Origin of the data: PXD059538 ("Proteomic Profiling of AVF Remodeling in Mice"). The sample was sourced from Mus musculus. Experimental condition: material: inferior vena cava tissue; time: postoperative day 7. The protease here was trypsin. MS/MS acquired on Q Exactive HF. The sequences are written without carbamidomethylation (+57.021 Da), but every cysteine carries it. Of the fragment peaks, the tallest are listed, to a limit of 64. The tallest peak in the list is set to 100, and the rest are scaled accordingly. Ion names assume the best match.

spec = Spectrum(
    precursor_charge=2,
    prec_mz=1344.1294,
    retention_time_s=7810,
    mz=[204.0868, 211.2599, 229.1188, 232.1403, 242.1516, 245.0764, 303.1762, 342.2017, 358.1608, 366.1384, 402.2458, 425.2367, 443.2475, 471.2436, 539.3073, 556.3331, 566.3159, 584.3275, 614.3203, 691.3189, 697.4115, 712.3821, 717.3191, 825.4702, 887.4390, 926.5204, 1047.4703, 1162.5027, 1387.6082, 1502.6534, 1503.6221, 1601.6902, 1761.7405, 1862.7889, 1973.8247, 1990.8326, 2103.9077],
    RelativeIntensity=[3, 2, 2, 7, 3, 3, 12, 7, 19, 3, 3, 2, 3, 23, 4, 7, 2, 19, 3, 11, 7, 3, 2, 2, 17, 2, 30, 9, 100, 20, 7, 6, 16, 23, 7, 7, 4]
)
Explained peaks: 232.1403 = y2, 303.1762 = y3, 402.2458 = y4, 691.3189 = y6, 887.4390 = y8, 1047.4703 = y9, 1162.5027 = y10, 1387.6082 = y12, 1601.6902 = y14, 1761.7405 = y15, 1862.7889 = y16, 1990.8326 = y17, 2103.9077 = y18, 342.2017 = b3, 471.2436 = b4, 584.3275 = b5, 697.4115 = b6, 825.4702 = b7, 926.5204 = b8, 1973.8247 = y17-NH3, 566.3159 = b5-H2O, 443.2475 = a4, 556.3331 = a5, 229.1188 = int LD, 242.1516 = int LQ, 245.0764 = int DE, 358.1608 = int LDE
Leading candidate: ILDELLQTCVDPQDCPVCEVAGR - 0.99
Share of listed intensity explained: 88%
Cleavages seen: 15 of 22
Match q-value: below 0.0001
Protein: von Willebrand factor (Vwf, Q8CIZ8)
Species: Mus musculus
Observed mass: 2686.244 Da
Residues whose order the peaks leave open: I1-D3, V10-D11, P12-Q13, P16-V17, C18-E19, G22-R23